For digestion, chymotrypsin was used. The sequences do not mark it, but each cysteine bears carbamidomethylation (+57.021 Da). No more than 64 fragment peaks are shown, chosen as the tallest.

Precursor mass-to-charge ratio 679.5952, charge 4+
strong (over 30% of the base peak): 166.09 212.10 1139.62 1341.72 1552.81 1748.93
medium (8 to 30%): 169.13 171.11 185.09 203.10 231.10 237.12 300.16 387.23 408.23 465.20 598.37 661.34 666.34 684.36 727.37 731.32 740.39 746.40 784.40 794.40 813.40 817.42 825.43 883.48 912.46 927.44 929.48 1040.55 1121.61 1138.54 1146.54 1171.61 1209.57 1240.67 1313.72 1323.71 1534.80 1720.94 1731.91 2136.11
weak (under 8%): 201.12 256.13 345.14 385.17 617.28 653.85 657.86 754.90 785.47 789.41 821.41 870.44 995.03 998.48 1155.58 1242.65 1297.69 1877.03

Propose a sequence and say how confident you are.
#1 VAEQEARQKVTTPNPVKEETENAF, 0.99

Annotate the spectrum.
{"166.09": "y1", "1552.81": "b14", "1341.72": "b12", "1139.62": "b10", "1748.93": "b16", "212.10": "int(PN)", "171.11": "b2", "1040.55": "b9", "237.12": "y2", "1323.71": "b12-H2O", "231.10": "int(ET)", "1121.61": "b10-H2O", "1720.94": "a16", "784.40": "b7", "1240.67": "b11", "1731.91": "b16-NH3", "300.16": "b3", "1146.54": "y10-NH3", "912.46": "b8", "408.23": "int(PNPV)", "1534.80": "b14-H2O", "684.36": "int(PVKEET)", "1313.72": "a12", "825.43": "b15²⁺", "185.09": "int(TT-H2O)", "203.10": "int(TT)", "1877.03": "b17", "345.14": "int(TEN)", "201.12": "int(VT)", "995.03": "b18-NH3²⁺"}

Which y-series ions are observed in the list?
y1 and y2.

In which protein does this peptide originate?
ANK_REP_REGION domain-containing protein (CELE_T07C4.3, A0A8S4SL88), residues 421 to 444.

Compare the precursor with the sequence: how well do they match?
Error +0.2 ppm vs. calculated m/z 679.5951.

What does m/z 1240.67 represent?
Peak at m/z 1240.67, assigned b11: the first 11 residues (VAEQEARQKVT), charge 1+.